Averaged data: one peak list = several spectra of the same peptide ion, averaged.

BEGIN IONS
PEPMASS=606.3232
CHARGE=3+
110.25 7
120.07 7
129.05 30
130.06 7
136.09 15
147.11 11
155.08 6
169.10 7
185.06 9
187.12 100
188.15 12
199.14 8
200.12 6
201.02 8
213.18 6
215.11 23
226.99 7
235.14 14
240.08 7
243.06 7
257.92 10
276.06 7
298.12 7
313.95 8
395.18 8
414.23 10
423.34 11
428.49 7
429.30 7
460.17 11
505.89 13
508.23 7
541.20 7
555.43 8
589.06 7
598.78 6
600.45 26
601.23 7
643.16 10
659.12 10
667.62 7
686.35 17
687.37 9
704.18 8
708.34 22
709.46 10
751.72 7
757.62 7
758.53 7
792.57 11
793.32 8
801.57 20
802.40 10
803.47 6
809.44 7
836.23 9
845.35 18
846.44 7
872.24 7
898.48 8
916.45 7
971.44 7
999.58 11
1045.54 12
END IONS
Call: KADESLQSLHTVLYGR
Confidence: 0.99
Alternative assignments: none close
Modified residues: none
Calculated mass: 1815.9479 Da
Bonds covered: 7 of 15
Order not shown by the fragments: K1-A2, D3-Q7, S8-L9, T11-V12, G15-R16
Matched peaks:
- imm. Y, 136.09
- y2-NH3, 215.11
- b3-NH3, 298.12
- y3, 395.18
- y7^2, 423.34
- y4, 508.23
- b10^2, 555.43
- prec-H2O^3, 600.45
- y6, 708.34
- y6 iso1, 709.46
- b14^2, 793.32
- y14^2, 809.44
- y7, 845.35
- y7 iso1, 846.44
- y9, 1045.54

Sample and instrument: Species: Zea mays. Which fragmentation method? HCD. Fragment tolerance: 0.5 m/z.